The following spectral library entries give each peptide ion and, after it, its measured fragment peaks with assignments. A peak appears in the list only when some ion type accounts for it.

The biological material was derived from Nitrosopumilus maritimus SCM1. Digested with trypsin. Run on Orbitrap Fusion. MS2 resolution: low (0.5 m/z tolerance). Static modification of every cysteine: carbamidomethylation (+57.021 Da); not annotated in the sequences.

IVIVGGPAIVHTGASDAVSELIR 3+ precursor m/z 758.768
> 185.2/88 [a(2)]
> 213.2/100 [b(2)]
> 326.3/38 [b(3)]
> 495.3/13 [y(9)^2]
> 787.6/14 [y(7)]
> 868.5/15 [y(17)^2]
> 897.1/16 [y(18)^2]
> 925.6/74 [y(19)^2]
> 975.1/57 [y(20)^2]
> 1031.6/47 [y(21)^2]
> 1117.6/21 [y(11)]
> 1218.7/24 [y(12)]
> 1219.7/14 [y(12)+i]
> 1355.7/32 [y(13)]
> 1356.8/24 [y(13)+i]
> 1454.8/19 [y(14)]
> 1455.9/12 [y(14)+i]
Confidence in the match: 99%

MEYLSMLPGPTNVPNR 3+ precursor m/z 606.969
> 233.1/10 [a(2)]
> 261.1/22 [b(2)]
> 386.3/40 [y(3)]
> 387.3/10 [y(3)+i]
> 399.3/24 [y(7)^2]
> 424.2/14 [b(3)]
> 467.3/20 [y(4)-18 or y(9)-18^2]
> 476.3/100 [y(9)^2]
> 485.3/10 [y(4)]
> 599.4/22 [y(5)]
> 624.3/18 [b(5)]
> 700.4/10 [y(6)]
> 737.3/15 [b(6)-18]
> 797.4/27 [y(7)]
> 798.5/14 [y(7)+i]
> 854.5/45 [y(8)]
> 855.5/21 [y(8)+i]
> 951.6/66 [y(9)]
> 952.5/39 [y(9)+i]
Confidence in the match: 99%

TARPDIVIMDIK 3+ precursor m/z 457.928
> 129.2/15 [y(1)-18]
> 147.1/20 [y(1)]
> 260.3/43 [y(2)]
> 271.2/8 [b(5)^2]
> 329.2/7 [b(3)]
> 360.2/26 [y(6)^2]
> 375.3/12 [y(3)]
> 506.3/30 [y(4)]
> 507.3/11 [y(4)+i]
> 541.4/100 [b(5)]
> 542.3/29 [b(5)+i]
> 619.4/52 [y(5)]
> 620.4/18 [y(5)+i]
> 654.4/79 [b(6)]
> 655.4/32 [b(6)+i]
> 718.5/9 [y(6)]
> 753.5/27 [b(7)]
> 754.4/11 [b(7)+i]
Confidence in the match: 99%

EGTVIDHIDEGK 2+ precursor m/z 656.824
> 129.1/26 [y(1)-18]
> 147.1/21 [y(1)]
> 204.1/48 [y(2)]
> 270.2/32 [b(3)-18]
> 288.1/35 [b(3)]
> 315.2/29 [y(3)-18]
> 333.2/33 [y(3)]
> 369.2/43 [b(4)-18]
> 387.2/15 [b(4)]
> 448.2/30 [y(4)]
> 482.3/16 [b(5)-18]
> 513.3/16 [y(9)^2]
> 561.3/22 [y(5)]
> 563.8/15 [y(10)^2]
> 592.4/19 [y(11)^2]
> 647.9/100 [parent-18^2]
> 698.4/41 [y(6)]
> 813.4/96 [y(7)]
> 814.4/28 [y(7)+i]
> 926.5/96 [y(8)]
> 927.5/39 [y(8)+i]
> 962.5/22 [b(9)-18]
> 980.5/28 [b(9)]
> 1025.6/26 [y(9)]
> 1026.6/17 [y(9)+i]
> 1091.6/16 [b(10)-18]
> 1109.6/15 [b(10)]
Confidence in the match: 99%

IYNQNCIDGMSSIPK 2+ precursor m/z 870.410
> 136.1/16 [imm Y]
> 147.1/11 [y(1)]
> 226.1/21 [y(2)-18]
> 244.2/100 [y(2)]
> 249.2/30 [a(2)]
> 277.2/20 [b(2)]
> 357.2/15 [y(3)]
> 391.2/16 [b(3)]
> 444.2/13 [y(4)]
> 519.3/8 [b(4)]
> 531.3/23 [y(5)]
> 616.3/9 [b(5)-17]
> 633.3/8 [b(5)]
> 719.4/18 [y(7)]
> 732.4/8 [y(13)^2]
> 834.5/35 [y(8)]
> 835.4/11 [y(8)+i]
> 947.5/22 [y(9)]
> 1107.6/35 [y(10)]
> 1108.6/19 [y(10)+i]
> 1221.6/43 [y(11)]
> 1222.6/14 [y(11)+i]
> 1332.7/8 [y(12)-17]
> 1349.6/11 [y(12)]
> 1463.8/17 [y(13)]
> 1464.7/8 [y(13)+i]
Confidence in the match: 99%